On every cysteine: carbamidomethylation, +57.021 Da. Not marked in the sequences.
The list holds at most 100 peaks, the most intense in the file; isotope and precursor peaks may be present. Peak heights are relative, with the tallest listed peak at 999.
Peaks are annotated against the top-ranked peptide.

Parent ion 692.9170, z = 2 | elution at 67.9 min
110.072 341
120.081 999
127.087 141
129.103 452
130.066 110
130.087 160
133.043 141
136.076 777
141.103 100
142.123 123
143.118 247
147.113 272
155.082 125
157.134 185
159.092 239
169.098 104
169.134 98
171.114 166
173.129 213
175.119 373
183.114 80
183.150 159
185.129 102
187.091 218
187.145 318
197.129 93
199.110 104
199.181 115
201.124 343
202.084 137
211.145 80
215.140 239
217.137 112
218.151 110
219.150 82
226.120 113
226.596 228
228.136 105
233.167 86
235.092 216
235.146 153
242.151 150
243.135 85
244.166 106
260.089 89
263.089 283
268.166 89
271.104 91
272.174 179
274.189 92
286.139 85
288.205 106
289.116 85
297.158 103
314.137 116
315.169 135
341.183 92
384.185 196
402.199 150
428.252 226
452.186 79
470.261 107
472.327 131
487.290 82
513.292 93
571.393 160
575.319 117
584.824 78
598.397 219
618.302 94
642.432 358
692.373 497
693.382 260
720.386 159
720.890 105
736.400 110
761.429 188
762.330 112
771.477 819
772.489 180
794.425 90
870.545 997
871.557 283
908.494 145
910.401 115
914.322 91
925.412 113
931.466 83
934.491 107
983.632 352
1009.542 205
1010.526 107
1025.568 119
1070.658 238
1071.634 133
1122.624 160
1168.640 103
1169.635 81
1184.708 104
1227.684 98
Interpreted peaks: 175.119 = y1 +R; 288.205 = y2 +L; 472.327 = y4 +AL; 571.393 = y5 +V; 642.432 = y6 +A; 771.477 = y7 +Q[Deamidated]; 870.545 = y8 +V; 983.632 = y9 +L; 1070.658 = y10 +S; 1184.708 = y11 +N; 201.124 = b2 +LS; 315.169 = b3 +N; 402.199 = b4 +S; 183.114 = b2-H2O; 297.158 = b3-H2O; 384.185 = b4-H2O; 173.129 = a2; 242.151 = internal AVA; 271.104 = internal SNS-H2O; 289.116 = internal SNS
Possible identities:
1. LSNSLVQ[Deamidated]AVALLR [firm, 99%]
Modifications: deamidation on Q7; Molecular formula: C61H109N17O19; Calculated monoisotopic mass: 1383.8086 Da; Share of listed intensity explained: 28%; Bonds covered: 10 of 12; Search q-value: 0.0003; Order not fixed by the main ion series: L1-S2, A10-L11

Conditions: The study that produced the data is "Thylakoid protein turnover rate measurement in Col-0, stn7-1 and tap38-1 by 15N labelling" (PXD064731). The sample was prepared from Arabidopsis thaliana. The sample: strain: Col-0; genotype: wild type; treatment: 15N metabolic labelling. The digestion used trypsin. Spectra were recorded on Orbitrap Exploris 240 using HCD fragmentation.